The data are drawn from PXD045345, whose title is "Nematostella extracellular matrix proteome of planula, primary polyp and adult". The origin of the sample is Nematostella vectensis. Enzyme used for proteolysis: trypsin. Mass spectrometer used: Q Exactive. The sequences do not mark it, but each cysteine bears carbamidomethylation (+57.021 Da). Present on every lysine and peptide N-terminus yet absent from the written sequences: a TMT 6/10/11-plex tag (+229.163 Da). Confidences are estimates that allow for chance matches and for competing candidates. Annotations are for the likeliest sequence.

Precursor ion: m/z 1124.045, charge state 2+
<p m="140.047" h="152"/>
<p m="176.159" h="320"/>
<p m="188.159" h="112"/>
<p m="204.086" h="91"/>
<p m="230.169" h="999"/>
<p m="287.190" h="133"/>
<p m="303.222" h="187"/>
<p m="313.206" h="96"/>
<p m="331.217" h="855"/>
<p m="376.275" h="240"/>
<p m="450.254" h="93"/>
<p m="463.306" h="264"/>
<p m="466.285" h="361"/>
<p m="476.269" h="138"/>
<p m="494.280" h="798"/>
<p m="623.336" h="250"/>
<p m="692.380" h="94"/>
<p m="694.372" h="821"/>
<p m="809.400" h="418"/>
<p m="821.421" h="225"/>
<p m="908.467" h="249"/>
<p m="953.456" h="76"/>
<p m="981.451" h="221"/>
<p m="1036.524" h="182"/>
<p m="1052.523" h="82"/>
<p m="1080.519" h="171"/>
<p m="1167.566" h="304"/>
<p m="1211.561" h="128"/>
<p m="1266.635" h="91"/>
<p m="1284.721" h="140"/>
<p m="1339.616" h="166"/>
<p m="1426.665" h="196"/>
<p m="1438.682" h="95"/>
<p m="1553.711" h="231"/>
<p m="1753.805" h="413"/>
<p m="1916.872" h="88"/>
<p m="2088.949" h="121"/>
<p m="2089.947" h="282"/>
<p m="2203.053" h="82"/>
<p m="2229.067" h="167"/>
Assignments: 376.275 = y1, 463.306 = y2, 623.336 = y3, 694.372 = y4, 809.400 = y5, 908.467 = y6, 1036.524 = y7, 1167.566 = y8, 1266.635 = y9, 1426.665 = y10, 1753.805 = y13, 1916.872 = y14, 331.217 = b1, 494.280 = b2, 692.380 = b4, 821.421 = b5, 981.451 = b6, 1080.519 = b7, 1211.561 = b8, 1339.616 = b9, 1438.682 = b10, 1553.711 = b11, 476.269 = b2-H2O, 303.222 = a1, 466.285 = a2, 953.456 = a6, 1052.523 = a7, 230.169 = intact tag
Likeliest peptide: TYPTECVMQVDACSK (confidence 0.99)
Explained intensity: 82%
Bond coverage: 13 of 14
Protein: Kazal-like domain-containing protein (NEMVEDRAFT_v1g9249, A7TB37)
Measured neutral mass: 2246.075 Da
Order not shown by the fragments: P3-T4